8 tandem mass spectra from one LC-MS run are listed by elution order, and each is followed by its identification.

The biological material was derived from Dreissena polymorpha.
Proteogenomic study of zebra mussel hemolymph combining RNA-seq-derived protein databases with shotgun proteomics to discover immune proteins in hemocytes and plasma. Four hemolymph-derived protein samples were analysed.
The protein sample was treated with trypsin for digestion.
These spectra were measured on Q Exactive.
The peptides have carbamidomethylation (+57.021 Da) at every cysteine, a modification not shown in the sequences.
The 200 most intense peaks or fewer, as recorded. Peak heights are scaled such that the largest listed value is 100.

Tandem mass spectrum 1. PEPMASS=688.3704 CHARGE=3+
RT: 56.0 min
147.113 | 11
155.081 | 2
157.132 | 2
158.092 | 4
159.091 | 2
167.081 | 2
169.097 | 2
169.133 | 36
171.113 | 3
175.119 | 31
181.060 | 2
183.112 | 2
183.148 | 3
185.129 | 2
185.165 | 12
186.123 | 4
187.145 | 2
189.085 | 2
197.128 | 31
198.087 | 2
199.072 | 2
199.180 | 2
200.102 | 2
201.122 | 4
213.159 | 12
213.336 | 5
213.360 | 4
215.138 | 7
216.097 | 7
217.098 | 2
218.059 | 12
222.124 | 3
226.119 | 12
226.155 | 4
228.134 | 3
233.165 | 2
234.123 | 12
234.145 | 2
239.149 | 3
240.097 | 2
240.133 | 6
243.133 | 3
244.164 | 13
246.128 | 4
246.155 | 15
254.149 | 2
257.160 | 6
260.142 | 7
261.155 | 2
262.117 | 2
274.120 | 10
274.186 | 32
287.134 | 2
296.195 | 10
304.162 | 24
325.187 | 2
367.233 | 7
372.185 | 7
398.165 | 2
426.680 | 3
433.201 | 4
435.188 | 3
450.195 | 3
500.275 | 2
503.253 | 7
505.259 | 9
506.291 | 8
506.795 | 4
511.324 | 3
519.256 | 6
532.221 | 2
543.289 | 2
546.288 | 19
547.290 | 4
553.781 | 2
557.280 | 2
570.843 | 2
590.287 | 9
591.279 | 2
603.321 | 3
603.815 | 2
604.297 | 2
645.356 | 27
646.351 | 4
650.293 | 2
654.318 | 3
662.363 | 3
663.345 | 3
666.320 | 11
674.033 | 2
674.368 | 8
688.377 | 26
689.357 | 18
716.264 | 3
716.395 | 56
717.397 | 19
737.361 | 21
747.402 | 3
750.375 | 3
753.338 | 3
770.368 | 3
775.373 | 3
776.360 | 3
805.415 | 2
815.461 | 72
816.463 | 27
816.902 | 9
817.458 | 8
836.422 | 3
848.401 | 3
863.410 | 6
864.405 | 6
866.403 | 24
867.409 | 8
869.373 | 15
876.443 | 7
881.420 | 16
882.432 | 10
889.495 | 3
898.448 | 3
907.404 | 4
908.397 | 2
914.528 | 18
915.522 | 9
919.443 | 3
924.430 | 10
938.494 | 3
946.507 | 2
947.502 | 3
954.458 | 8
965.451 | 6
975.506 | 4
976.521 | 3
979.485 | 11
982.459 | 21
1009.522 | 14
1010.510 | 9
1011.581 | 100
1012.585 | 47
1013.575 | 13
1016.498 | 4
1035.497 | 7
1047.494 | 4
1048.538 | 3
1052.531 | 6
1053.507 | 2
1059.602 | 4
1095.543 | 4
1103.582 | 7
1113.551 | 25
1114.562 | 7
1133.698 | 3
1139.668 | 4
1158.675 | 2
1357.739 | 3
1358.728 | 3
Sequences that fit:
#1 KQDKYSMK(carb)PVVAVLEER	0.85
PTMs: carbamylation on K8 | Explained intensity: 49% | Order not shown by the fragments: K1-Q2
Annotated peaks: y1 at 175.119; y2 at 304.162; y3 at 433.201; y4 at 546.288; y5 at 645.356; y6 at 716.395; y7 at 815.461; y8 at 914.528; y9 at 1011.581; y9^2+ at 506.291; b2 at 257.160; b3 at 372.185; b4 at 500.275; b5 at 663.345; b6 at 750.375; b7 at 881.420; b8 at 1052.531; b11^2+ at 674.368; y1-NH3 at 158.092; y2-NH3 at 287.134; b2-H2O at 239.149; b2-NH3 at 240.133; b7-H2O at 863.410; b8-NH3 at 1035.497; int. PV-CO at 169.133; int. VA at 171.113; int. VL-CO at 185.165; int. PV at 197.128; int. VL at 213.159; int. LE-CO at 215.138; int. LE at 243.133; int. PVV at 296.195; int. PVVA at 367.233; y9^2+ iso1 at 506.795; y4 iso1 at 547.290; y6 iso1 at 717.397; y7 iso1 at 816.463; y9 iso1 at 1012.585

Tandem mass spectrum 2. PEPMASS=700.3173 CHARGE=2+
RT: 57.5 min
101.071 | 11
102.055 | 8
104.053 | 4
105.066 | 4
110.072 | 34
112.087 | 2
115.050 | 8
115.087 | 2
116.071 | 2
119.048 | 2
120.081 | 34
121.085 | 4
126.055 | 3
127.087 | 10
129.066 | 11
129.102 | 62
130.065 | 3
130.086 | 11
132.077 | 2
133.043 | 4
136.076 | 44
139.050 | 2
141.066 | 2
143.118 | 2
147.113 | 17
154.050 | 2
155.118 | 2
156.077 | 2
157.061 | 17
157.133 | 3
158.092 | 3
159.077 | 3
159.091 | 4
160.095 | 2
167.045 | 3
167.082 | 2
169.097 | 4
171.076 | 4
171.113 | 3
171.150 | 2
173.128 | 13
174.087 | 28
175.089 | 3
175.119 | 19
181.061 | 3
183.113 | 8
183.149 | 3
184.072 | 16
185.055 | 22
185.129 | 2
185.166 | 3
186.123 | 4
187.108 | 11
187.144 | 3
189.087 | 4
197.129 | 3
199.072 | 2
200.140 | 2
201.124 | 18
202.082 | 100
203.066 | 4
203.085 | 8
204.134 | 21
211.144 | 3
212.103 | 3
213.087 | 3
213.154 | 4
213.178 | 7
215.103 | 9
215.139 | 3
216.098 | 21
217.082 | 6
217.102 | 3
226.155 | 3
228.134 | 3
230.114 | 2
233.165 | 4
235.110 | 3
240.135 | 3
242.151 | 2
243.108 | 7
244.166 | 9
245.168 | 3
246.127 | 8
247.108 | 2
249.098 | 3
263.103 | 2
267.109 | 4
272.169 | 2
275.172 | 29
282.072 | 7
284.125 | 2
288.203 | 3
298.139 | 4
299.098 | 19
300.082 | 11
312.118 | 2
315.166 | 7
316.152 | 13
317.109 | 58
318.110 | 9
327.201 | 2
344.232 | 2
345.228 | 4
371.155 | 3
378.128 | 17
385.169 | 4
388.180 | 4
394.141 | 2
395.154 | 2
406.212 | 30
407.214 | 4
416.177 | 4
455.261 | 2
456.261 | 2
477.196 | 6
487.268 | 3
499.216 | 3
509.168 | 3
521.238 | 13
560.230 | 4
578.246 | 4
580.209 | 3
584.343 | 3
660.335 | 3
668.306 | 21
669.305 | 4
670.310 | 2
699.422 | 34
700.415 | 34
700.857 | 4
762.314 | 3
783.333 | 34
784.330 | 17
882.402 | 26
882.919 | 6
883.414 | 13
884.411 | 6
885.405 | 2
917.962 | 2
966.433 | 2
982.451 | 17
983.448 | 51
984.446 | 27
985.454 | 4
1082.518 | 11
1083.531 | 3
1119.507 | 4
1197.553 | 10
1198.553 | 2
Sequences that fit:
#1 NSDVTVDFDMAGK selected as M+1	0.99
PTMs: none | Explained intensity: 61% | Order not shown by the fragments: N1-S2
Annotated peaks: y1 at 147.113; y2 at 204.134; y3 at 275.172; y4 at 406.212; y5 at 521.238; y6 at 668.306; y7 at 783.333; y8 at 882.402; y9 at 983.448; y10 at 1082.518; y11 at 1197.553; b2 at 202.082; b3 at 317.109; b4 at 416.177; y1-H2O at 129.102; y1-NH3 at 130.086; y2-H2O at 186.123; y2-NH3 at 187.108; b2-H2O at 184.072; b2-NH3 at 185.055; b3-H2O at 299.098; b3-NH3 at 300.082; b5-H2O at 499.216; a2 at 174.087; a4 at 388.180; int. AG-CO at 101.071; int. AG at 129.066; int. VT-CO at 173.128; int. MA-CO at 175.089; int. VT-H2O at 183.113; int. VT at 201.124; int. SD at 203.066; int. MA at 203.085; int. DV at 215.103; int. DF at 263.103; int. DVT-H2O at 298.139; int. DVT at 316.152; int. DMA at 318.110; int. DFD at 378.128; int. FDM at 394.141; int. VDFD at 477.196; int. DFDM at 509.168; M immonium at 104.053; F immonium at 120.081; F immonium iso1 at 121.085; y4 iso1 at 407.214; y6 iso1 at 669.305; y6 iso2 at 670.310; y7 iso1 at 784.330; y9 iso1 at 984.446; y9 iso2 at 985.454; y11 iso1 at 1198.553

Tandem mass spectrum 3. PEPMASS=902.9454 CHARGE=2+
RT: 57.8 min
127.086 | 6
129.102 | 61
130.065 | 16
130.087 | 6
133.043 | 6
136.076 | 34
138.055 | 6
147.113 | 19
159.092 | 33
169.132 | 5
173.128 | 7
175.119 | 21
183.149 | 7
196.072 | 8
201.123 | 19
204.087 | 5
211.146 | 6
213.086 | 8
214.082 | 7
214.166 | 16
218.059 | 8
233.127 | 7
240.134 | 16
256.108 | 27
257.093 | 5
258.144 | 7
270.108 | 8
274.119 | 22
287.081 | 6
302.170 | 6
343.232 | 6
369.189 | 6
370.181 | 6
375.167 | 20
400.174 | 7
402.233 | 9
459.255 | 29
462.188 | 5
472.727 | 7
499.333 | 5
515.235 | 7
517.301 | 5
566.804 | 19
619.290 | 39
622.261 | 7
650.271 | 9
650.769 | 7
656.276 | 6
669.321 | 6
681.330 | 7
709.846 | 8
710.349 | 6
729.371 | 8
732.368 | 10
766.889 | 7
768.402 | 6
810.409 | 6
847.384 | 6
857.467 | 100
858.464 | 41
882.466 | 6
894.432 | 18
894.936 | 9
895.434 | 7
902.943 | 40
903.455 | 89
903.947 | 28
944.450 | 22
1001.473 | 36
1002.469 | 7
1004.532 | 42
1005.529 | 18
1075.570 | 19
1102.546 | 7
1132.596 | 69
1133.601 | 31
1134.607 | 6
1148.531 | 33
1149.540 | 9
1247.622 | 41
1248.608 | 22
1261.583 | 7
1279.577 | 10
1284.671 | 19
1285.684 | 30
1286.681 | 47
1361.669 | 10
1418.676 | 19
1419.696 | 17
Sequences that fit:
#1 WSLGNN(deam)GAFPTCRPVK	0.99
PTMs: deamidation on N6 | Explained intensity: 48% | Order not shown by the fragments: W1-S2, P10-C12, P14-V15
Annotated peaks: y1 at 147.113; y3 at 343.232; y4 at 499.333; y7 at 857.467; y8 at 1004.532; y9 at 1075.570; y10 at 1132.596; y10^2+ at 566.804; y11 at 1247.622; y12 at 1361.669; y12^2+ at 681.330; y13 at 1418.676; y13^2+ at 709.846; b2 at 274.119; y1-H2O at 129.102; y1-NH3 at 130.087; b2-H2O at 256.108; b3-H2O at 369.189; b6-NH3 at 656.276; parent-NH3^2+ at 894.432; parent^2+ at 902.943; int. SLG-H2O at 240.134; int. SLG at 258.144; C(cam) immonium at 133.043; W immonium at 159.092; y13^2+ iso1 at 710.349; y7 iso1 at 858.464; parent-NH3^2+ iso1 at 894.936; parent-NH3^2+ iso2 at 895.434; y8 iso1 at 1005.529; y10 iso1 at 1133.601; y10 iso2 at 1134.607

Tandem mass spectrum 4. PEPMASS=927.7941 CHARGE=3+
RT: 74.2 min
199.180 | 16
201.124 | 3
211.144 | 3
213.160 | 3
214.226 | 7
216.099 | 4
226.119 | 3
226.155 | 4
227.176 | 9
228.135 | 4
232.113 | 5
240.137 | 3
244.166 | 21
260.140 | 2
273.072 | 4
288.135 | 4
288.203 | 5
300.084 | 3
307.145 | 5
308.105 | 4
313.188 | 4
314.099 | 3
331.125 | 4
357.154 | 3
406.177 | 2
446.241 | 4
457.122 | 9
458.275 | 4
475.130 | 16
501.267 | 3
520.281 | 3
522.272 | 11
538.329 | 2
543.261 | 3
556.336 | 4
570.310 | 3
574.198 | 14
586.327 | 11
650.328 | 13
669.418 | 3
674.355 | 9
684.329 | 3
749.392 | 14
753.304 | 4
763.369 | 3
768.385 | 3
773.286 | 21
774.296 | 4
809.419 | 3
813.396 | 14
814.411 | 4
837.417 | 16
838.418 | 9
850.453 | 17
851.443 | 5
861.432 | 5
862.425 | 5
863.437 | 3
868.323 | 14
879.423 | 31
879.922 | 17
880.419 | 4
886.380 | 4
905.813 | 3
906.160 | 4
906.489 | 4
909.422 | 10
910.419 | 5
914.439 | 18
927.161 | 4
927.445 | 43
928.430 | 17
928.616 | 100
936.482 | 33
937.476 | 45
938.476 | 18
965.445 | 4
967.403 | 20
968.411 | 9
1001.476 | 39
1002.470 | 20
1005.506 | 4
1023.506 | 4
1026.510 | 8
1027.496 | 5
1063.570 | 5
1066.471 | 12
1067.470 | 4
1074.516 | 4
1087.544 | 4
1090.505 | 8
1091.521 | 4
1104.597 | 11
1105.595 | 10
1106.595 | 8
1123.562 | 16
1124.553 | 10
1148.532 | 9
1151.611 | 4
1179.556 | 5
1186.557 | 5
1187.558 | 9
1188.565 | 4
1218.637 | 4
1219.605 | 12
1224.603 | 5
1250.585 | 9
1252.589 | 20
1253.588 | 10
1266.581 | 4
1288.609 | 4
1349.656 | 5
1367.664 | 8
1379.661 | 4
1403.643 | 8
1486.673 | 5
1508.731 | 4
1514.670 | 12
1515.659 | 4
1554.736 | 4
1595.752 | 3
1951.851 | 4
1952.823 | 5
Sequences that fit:
#1 LLPGYKDLYVSQDTWSTYQSM(ox)LR selected as M+1	0.98
PTMs: oxidation on M21 | Explained intensity: 26% | Order not shown by the fragments: P3-Y9, V10-Q12, S20-M21, L22-R23
Annotated peaks: y2 at 288.203; y4 at 522.272; y5 at 650.328; y6 at 813.396; y7 at 914.439; y8 at 1001.476; y9 at 1187.558; y10 at 1288.609; y11 at 1403.643; b2 at 227.176; b9 at 1063.570; y4-CH4SO at 458.275; y6-CH4SO at 749.392; y8-CH4SO at 937.476; y9-CH4SO at 1123.562; y10-CH4SO at 1224.603; y12-NH3 at 1514.670; a2 at 199.180; int. SQD at 331.125; int. PGYK at 446.241; int. YKDL at 520.281; int. PGYKDL at 674.355; y8-CH4SO iso1 at 938.476; y9 iso1 at 1188.565

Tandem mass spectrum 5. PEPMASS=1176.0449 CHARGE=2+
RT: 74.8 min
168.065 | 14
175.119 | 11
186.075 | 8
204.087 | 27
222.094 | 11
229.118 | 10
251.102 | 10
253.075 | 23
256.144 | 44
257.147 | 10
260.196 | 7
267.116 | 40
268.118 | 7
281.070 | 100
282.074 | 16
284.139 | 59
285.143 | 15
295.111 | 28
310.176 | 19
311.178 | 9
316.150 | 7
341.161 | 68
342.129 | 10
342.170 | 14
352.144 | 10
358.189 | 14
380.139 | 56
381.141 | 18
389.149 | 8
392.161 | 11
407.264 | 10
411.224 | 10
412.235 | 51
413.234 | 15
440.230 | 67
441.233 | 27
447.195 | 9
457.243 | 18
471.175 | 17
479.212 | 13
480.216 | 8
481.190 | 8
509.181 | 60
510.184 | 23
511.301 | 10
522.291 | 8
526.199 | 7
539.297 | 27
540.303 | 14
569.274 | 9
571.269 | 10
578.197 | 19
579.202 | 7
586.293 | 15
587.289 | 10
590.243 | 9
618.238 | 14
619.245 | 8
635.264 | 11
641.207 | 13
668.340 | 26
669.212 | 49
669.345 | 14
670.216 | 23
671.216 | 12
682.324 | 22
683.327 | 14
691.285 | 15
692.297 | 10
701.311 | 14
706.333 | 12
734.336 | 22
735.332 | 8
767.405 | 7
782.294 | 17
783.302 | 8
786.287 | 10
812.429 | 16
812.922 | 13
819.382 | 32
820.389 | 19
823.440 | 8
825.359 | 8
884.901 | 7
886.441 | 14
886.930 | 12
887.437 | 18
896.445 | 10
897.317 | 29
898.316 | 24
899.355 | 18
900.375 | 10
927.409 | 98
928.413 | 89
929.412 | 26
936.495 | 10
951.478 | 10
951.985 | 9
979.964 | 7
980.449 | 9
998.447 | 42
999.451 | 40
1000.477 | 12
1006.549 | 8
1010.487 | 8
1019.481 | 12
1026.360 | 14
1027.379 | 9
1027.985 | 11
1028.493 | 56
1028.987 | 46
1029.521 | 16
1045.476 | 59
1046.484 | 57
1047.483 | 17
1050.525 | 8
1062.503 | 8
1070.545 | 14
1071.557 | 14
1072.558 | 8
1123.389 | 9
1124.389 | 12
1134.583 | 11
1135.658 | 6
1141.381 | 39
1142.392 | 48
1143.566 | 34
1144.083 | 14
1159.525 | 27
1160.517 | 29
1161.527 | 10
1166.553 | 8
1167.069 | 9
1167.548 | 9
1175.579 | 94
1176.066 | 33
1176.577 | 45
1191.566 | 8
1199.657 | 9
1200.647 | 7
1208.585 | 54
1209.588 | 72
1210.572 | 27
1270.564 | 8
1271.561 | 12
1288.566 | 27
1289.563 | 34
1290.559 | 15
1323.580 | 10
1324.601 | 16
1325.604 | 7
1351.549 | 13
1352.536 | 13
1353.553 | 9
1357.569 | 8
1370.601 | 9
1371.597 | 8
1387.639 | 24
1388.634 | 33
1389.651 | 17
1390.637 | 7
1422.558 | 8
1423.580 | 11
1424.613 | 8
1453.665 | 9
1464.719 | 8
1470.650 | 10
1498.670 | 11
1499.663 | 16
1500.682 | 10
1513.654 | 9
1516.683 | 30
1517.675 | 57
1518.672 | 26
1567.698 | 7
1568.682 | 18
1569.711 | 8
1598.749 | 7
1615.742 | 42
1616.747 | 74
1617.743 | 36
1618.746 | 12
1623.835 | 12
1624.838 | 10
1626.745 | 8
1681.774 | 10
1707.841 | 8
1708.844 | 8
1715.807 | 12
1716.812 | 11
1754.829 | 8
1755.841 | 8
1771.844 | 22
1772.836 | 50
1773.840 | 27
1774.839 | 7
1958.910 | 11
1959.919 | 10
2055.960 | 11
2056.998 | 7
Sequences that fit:
#1 MYPWGVVEVENPEHCDFIK selected as M+2	0.99
PTMs: only the fixed ones | Explained intensity: 28% | Order not shown by the fragments: M1-Y2, P12-E13, I18-K19
Annotated peaks: y2 at 260.196; y3 at 407.264; y4 at 522.291; y5 at 682.324; y6 at 819.382; y8 at 1045.476; y9 at 1159.525; y10 at 1288.566; y11 at 1387.639; y12 at 1516.683; y13 at 1615.742; y15 at 1771.844; y17^2+ at 1027.985; b2 at 295.111; b3 at 392.161; b5 at 635.264; b6 at 734.336; y9-H2O^2+ at 571.269; y10-H2O at 1270.564; y11-NH3 at 1370.601; y12-H2O at 1498.670; y12-NH3 at 1499.663; y15-NH3 at 1754.829; y17-NH3^2+ at 1019.481; b13-NH3 at 1513.654; a2 at 267.116; a2 iso1 at 268.118; y5 iso1 at 683.327; y6 iso1 at 820.389; y17^2+ iso1 at 1028.493; y17^2+ iso2 at 1028.987; y8 iso1 at 1046.484; y8 iso2 at 1047.483; y10-H2O iso1 at 1271.561; y10 iso1 at 1289.563; y10 iso2 at 1290.559; y11-NH3 iso1 at 1371.597; y11 iso1 at 1388.634; y12 iso1 at 1517.675; y12 iso2 at 1518.672; y13 iso1 at 1616.747; y13 iso2 at 1617.743; y13 iso3 at 1618.746; y15-NH3 iso1 at 1755.841; y15 iso1 at 1772.836; y15 iso2 at 1773.840; y15 iso3 at 1774.839

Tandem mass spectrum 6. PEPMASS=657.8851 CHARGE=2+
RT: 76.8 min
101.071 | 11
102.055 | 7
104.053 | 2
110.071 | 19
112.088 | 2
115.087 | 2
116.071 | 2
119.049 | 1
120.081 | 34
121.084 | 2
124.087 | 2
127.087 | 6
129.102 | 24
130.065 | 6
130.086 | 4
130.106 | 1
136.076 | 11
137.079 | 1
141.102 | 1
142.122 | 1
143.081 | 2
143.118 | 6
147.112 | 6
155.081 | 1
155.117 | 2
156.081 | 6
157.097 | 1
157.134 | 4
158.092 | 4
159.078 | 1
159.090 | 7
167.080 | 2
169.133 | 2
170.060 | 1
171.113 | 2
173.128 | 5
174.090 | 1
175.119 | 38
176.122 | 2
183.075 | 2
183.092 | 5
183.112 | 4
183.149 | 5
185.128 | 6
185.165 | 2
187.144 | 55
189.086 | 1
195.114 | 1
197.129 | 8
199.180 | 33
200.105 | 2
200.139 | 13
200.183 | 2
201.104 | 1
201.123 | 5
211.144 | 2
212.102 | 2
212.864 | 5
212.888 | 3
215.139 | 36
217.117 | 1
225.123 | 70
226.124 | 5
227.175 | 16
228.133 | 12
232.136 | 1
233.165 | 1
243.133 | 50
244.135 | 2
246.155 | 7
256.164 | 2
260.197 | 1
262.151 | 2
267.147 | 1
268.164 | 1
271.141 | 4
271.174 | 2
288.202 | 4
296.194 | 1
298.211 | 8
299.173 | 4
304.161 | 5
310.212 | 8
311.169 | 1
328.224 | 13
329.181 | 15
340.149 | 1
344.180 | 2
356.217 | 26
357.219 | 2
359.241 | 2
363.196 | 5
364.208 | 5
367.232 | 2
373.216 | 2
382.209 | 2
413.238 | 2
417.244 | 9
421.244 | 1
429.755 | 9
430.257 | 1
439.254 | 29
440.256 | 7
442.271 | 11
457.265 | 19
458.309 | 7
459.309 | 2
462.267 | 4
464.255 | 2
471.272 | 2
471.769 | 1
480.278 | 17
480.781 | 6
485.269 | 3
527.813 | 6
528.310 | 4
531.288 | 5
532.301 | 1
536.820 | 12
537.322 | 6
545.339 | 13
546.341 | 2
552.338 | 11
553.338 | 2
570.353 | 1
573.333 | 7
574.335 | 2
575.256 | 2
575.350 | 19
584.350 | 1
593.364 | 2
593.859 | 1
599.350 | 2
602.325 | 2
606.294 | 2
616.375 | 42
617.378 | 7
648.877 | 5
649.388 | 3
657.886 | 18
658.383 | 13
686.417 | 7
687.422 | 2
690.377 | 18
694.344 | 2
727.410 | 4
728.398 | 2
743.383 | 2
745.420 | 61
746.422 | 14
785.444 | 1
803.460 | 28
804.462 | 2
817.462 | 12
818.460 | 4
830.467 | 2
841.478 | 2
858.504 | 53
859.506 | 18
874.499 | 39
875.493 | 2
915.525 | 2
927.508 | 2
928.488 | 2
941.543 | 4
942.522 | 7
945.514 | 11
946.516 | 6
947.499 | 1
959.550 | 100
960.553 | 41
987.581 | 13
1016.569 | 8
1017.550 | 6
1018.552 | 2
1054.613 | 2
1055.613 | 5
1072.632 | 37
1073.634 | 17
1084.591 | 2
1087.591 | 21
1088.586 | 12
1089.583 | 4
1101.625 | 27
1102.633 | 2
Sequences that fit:
#1 LIAAQMLDVAIR selected as M+1	0.90
PTMs: none | Explained intensity: 16% | Order not shown by the fragments: none
Annotated peaks: y1 at 175.119; y2 at 288.202; y3 at 359.241; y4 at 458.309; y5 at 573.333; y6 at 686.417; y7 at 817.462; y8 at 945.514; y9 at 1016.569; y10 at 1087.591; b2 at 227.175; b3 at 298.211; y1-NH3 at 158.092; y2-NH3 at 271.174; y8-H2O at 927.508; y8-NH3 at 928.488; y8-H2O^2+ at 464.255; b5-NH3 at 480.278; a2 at 199.180; parent-NH3^2+ at 648.877; Q immonium at 101.071; M immonium at 104.053; R-NH3 immonium at 112.088; y1 iso1 at 176.122; a2 iso1 at 200.183; y4 iso1 at 459.309; y5 iso1 at 574.335; y6 iso1 at 687.422; y7 iso1 at 818.460; y8 iso1 at 946.516; y10 iso1 at 1088.586; y10 iso2 at 1089.583

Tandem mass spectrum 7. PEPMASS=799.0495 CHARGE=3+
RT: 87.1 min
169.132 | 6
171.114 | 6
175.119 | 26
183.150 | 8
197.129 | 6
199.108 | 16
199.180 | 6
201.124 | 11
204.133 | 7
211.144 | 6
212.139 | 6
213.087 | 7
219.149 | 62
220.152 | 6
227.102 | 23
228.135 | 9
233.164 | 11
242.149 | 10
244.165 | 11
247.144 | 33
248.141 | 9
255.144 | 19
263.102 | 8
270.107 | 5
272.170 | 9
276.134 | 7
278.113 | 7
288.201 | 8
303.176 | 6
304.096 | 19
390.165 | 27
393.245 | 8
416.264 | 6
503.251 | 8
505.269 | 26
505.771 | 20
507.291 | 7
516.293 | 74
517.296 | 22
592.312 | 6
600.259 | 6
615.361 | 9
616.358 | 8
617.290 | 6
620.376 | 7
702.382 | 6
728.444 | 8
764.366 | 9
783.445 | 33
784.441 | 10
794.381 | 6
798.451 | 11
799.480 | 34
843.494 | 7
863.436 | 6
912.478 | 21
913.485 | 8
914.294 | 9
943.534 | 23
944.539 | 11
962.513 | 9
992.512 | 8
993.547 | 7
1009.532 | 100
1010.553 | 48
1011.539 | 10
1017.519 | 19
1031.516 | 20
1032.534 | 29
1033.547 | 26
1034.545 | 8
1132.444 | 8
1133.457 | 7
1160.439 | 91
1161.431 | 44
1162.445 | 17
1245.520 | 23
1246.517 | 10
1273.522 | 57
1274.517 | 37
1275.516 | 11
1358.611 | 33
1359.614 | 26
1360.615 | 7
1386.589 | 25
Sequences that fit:
#1 VFIMDNCEELIPEYLNFVK plus a sodium ion in place of a proton (+21.982 Da), site not determined	0.90
Annotated peaks: y3 at 393.245; y3^2+ at 197.129; y4 at 507.291; y5 at 620.376; y6 at 783.445; y7 at 912.478; y8 at 1009.532; y8^2+ at 505.269; b2 at 247.144; b9 at 1160.439; b10 at 1273.522; b11 at 1386.589; y8-NH3 at 992.512; a2 at 219.149; a9 at 1132.444; a10 at 1245.520; a11 at 1358.611; int. IP-CO at 183.150; int. PE-CO at 199.108; int. IP at 211.144; int. PE at 227.102; int. LN at 228.135; int. PEY at 390.165; int. IPEY at 503.251; int. PEYLN at 617.290; a2 iso1 at 220.152; y8^2+ iso1 at 505.771; y7 iso1 at 913.485; a9 iso1 at 1133.457; a10 iso1 at 1246.517; b10 iso1 at 1274.517; b10 iso2 at 1275.516; a11 iso1 at 1359.614; a11 iso2 at 1360.615

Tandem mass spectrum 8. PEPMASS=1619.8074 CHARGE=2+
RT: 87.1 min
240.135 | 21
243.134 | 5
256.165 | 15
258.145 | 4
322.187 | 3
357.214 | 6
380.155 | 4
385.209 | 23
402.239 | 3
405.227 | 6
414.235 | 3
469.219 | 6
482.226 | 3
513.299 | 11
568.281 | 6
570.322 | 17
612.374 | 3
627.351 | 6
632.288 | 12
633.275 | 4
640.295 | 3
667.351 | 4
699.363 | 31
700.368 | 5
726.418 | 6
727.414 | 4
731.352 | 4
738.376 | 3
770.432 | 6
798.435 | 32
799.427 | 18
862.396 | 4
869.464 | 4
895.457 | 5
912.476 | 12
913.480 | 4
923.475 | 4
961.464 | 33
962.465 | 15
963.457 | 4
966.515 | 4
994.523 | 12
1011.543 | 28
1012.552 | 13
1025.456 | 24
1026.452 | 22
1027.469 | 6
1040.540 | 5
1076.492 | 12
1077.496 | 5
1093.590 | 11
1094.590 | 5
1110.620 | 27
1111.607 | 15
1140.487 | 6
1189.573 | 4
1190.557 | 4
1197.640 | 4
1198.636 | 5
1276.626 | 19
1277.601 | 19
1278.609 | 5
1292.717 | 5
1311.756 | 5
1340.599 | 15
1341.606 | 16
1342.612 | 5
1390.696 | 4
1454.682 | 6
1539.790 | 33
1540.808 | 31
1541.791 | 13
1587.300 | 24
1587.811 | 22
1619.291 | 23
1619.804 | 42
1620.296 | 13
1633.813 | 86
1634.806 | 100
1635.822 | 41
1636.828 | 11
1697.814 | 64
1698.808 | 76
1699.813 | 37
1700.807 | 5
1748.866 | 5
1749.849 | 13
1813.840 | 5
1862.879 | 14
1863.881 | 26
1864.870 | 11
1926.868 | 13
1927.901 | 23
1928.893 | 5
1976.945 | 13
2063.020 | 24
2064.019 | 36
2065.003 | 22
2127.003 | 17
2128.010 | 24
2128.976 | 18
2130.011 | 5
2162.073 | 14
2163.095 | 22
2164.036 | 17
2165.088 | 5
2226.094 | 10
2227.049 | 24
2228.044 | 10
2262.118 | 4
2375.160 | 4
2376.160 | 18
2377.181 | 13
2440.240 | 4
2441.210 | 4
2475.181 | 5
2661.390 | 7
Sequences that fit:
#1 AALEKGEVNVVSINDPFISLDYMVYM(ox)FR selected as M+2	0.99
PTMs: oxidation on M26 | Explained intensity: 62% | Order not shown by the fragments: A1-L3, N14-D15, P16-I18, S19-L20, F27-R28
Annotated peaks: y2 at 322.187; y3 at 469.219; y4 at 632.288; y5 at 731.352; y6 at 862.396; y7 at 1025.456; y8 at 1140.487; y10 at 1340.599; y13 at 1697.814; y15 at 1926.868; y17 at 2127.003; y18 at 2226.094; b3 at 256.165; b4 at 385.209; b5 at 513.299; b6 at 570.322; b7 at 699.363; b8 at 798.435; b9 at 912.476; b10 at 1011.543; b11 at 1110.620; b12 at 1197.640; b15 at 1539.790; y3-CH4SO at 405.227; y5-CH4SO at 667.351; y7-CH4SO at 961.464; y8-CH4SO at 1076.492; y9-CH4SO at 1189.573; y13-CH4SO at 1633.813; y15-CH4SO at 1862.879; y20-CH4SO at 2375.160; b9-NH3 at 895.457; b10-NH3 at 994.523; b11-NH3 at 1093.590; b13-H2O at 1292.717; b20-NH3^2+ at 1040.540; a4 at 357.214; int. KGEV at 414.235; b7 iso1 at 700.368; b9 iso1 at 913.480; y7-CH4SO iso1 at 962.465; b10 iso1 at 1012.552; y7 iso1 at 1026.452; y8-CH4SO iso1 at 1077.496; b11-NH3 iso1 at 1094.590; b12 iso1 at 1198.636; y10 iso1 at 1341.606; y10 iso2 at 1342.612; y13-CH4SO iso1 at 1634.806; y13-CH4SO iso2 at 1635.822; y13-CH4SO iso3 at 1636.828; y13 iso1 at 1698.808; y13 iso2 at 1699.813; y13 iso3 at 1700.807; y15-CH4SO iso1 at 1863.881; y15-CH4SO iso2 at 1864.870; y17 iso1 at 2128.010; y20-CH4SO iso1 at 2376.160; y20-CH4SO iso2 at 2377.181